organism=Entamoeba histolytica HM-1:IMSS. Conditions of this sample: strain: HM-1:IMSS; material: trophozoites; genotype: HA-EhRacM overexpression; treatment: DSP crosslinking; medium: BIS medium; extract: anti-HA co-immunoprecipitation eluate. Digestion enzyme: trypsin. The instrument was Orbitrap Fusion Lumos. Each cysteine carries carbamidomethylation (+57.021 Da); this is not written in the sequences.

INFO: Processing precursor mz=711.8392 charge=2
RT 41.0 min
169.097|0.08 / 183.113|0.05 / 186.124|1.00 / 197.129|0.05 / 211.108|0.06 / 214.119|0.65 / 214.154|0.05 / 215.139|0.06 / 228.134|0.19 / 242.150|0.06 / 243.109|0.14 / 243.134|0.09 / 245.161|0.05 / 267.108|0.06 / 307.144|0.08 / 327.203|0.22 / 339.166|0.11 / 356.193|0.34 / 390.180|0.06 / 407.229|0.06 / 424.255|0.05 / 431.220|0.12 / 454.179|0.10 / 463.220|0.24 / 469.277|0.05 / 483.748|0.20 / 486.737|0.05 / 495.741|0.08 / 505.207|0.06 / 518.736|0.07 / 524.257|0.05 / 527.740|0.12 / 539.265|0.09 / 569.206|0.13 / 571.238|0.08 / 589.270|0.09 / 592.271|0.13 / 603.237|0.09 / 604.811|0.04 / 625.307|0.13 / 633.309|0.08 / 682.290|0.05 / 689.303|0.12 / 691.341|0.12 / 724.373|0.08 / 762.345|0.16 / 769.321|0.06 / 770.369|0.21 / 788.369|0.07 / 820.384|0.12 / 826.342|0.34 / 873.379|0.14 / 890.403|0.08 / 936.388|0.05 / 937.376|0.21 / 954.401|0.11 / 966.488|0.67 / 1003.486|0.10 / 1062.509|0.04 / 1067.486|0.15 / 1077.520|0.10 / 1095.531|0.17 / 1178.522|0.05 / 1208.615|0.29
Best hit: LNQLQGSIDM[+15.9949]CK, almost certain
PTMs: oxidation on M10
Precursor mass error: -0.3 ppm
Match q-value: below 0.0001
Measured neutral mass: 1421.664 Da
Fragment assignments: 211.108 -> b2-NH3, 228.134 -> b2, 307.144 -> y2, 339.166 -> b3-NH3, 356.193 -> b3, 390.180 -> y3-CH4SO, 454.179 -> y3, 469.277 -> b4, 505.207 -> y4-CH4SO, 569.206 -> y4, 589.270 -> y10-H2O^2+, 682.290 -> y5, 762.345 -> y7-CH4SO, 769.321 -> y6, 826.342 -> y7, 890.403 -> y8-CH4SO, 936.388 -> y8-H2O, 937.376 -> y8-NH3, 954.401 -> y8, 1003.486 -> y9-CH4SO, 1067.486 -> y9, 1178.522 -> y10-NH3
Apparently also in the isolation window: NVLEPVHEEVEK/2 at m/z 711.37, with 214.119 -> b2, 327.203 -> b3, 633.309 -> y5, 770.369 -> y6, 966.488 -> y8, 1095.531 -> y9, 1208.615 -> y10